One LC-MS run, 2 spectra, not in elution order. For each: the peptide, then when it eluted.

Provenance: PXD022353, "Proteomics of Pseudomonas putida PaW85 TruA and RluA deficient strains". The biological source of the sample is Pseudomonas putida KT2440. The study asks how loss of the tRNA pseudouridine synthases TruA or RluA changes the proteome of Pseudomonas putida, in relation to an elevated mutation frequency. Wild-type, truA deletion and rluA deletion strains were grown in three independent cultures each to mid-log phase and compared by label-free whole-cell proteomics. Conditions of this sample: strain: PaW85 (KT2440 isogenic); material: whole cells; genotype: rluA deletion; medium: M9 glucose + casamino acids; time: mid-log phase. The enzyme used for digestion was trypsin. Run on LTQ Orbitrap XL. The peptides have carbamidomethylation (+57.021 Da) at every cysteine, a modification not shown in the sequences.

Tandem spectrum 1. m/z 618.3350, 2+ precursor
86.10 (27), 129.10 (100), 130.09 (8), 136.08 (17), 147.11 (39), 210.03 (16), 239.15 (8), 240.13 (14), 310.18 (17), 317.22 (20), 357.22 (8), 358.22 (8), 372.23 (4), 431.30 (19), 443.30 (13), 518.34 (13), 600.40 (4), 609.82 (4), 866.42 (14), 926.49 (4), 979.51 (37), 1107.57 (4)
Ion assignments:
immonium L/I 86.10
y1-H2O+ 129.10
y1-NH3+ 130.09
immonium Y 136.08
y1+ 147.11
b2-H2O+ 239.15
b2-NH3+ 240.13
y2+ 310.18
prec-NH3++ 609.82
y8+ 866.42
b9+ 926.49
y9+ 979.51
y10+ 1107.57
Top hit: KQLADADALYK
How sure: almost certain, 99%
Next best: nothing close
Eluted at 73.9 min

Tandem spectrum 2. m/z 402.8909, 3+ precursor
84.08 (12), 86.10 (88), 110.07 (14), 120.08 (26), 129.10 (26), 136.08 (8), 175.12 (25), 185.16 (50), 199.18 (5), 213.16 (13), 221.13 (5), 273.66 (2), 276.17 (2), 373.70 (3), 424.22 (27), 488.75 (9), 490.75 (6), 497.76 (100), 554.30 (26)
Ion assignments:
immonium L/I 86.10
immonium F 120.08
y1+ 175.12
a2+ 185.16
b2+ 213.16
y5++ 273.66
y7++ 373.70
y8++ 424.22
y9-H2O++ 488.75
y9++ 497.76
y10++ 554.30
Top hit: VLFTAESAGRR
How sure: almost certain, 99%
Next best: nothing close
Eluted at 71.8 min